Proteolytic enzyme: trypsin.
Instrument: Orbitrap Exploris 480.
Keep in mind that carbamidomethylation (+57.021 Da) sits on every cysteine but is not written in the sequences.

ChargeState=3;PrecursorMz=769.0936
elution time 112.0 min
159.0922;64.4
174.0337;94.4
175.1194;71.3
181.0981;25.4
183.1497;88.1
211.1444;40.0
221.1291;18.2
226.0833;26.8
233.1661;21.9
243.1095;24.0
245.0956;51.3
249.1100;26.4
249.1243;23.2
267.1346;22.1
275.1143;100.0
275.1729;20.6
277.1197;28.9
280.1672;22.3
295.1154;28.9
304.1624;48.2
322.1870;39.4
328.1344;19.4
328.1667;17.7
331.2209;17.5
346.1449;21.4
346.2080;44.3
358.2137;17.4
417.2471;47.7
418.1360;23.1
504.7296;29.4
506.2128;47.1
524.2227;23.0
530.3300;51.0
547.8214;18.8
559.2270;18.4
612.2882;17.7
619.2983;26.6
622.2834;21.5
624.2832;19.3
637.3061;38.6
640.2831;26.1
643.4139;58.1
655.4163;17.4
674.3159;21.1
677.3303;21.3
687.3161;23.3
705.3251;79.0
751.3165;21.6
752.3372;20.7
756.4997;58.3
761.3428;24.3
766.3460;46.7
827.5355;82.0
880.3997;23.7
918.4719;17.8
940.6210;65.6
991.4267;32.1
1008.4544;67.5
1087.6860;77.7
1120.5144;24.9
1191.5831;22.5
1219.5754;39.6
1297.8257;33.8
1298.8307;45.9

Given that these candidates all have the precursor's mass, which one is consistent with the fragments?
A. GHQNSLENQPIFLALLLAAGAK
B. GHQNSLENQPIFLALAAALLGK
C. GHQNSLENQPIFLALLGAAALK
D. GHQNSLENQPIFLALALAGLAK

A fits best.

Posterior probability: 99%
Matched peaks:
275.1729 y3
346.2080 y4
358.2137 internal-PIF
417.2471 y5
504.7296 b9(2+)
506.2128 b5-H2O
524.2227 b5
530.3300 y6
619.2983 b6-H2O
637.3061 b6
643.4139 y7
655.4163 internal-PIFLAL
756.4997 y8
766.3460 b7
827.5355 y9
880.3997 b8
940.6210 y10
991.4267 b9-NH3
1008.4544 b9
1087.6860 y11
1297.8257 y13
1298.8307 y13 iso1